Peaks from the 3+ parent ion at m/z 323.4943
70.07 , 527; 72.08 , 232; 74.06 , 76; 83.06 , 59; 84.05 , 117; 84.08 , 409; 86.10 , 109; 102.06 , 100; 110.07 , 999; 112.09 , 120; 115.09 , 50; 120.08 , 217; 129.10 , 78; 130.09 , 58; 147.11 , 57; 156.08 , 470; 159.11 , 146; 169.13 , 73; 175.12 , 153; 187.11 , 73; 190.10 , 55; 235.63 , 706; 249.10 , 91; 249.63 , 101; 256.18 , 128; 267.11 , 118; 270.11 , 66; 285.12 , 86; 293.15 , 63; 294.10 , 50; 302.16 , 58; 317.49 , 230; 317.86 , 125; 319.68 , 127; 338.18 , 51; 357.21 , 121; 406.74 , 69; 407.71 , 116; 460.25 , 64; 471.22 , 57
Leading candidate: FRGHSVEH - strong
Mods: none
Chemical formula: C42H61N15O12
Calculated mass: 967.4624 Da
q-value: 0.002
Taxon: Mus musculus
Cleavage: one end was not made by the enzyme
Annotation: H immonium (110.07), y1 (156.08), V immonium (72.08), precursor-H2O+++ (317.49), F immonium (120.08), R-NH3 immonium (112.09), y2-H2O (267.11), E-H2O immonium (84.05), b4++ (249.63), E immonium (102.06), y2 (285.12), b5++ (293.15), y4 (471.22)

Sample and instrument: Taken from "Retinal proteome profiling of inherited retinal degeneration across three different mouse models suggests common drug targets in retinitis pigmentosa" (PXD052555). The origin of the sample is Mus musculus. The sample: material: retina; genotype: Pde6b rd10 homozygous; health: retinitis pigmentosa model; time: postnatal day 38; setting: dark rearing to postnatal day 28, then cyclic light rearing for 9 days; sex: female. Peptides were produced with trypsin as the protease. The instrument was Q Exactive, and the fragmentation method was HCD.